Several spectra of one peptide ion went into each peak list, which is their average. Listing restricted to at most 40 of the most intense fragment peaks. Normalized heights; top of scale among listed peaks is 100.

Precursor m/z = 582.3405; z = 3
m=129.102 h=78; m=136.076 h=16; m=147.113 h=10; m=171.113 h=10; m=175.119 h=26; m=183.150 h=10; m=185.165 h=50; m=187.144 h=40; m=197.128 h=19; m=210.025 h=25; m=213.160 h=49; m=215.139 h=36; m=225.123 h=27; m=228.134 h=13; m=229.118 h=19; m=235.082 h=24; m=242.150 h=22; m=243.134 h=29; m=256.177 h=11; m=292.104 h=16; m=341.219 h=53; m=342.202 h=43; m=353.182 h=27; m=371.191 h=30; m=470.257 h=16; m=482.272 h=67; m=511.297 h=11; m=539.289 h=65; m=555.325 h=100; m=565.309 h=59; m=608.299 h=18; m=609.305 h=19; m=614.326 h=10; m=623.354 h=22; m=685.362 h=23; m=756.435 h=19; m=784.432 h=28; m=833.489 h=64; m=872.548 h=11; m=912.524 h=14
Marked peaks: y1 +R at 175.119, y5 at 623.354, y7 +PL at 833.489, b5 at 614.326, b6 +A at 685.362, b7 +V at 784.432, b8 +K at 912.524, a7 at 756.435
Possible peptides:
1) RQTVEAVKPLSFTLR, 90%
Modified residues: none | Formula: C78H133N23O22 | Share of listed intensity explained: 17% | Protein match: Putrescine export system ATP-binding protein SapF (sapF, P0AAH8) | Protein positions: 24-38 | Species: Escherichia coli | Residues whose order the peaks leave open: R1-E5, P9-L10, S11-L14

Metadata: The biological material was derived from Escherichia coli. Dissociation method: HCD.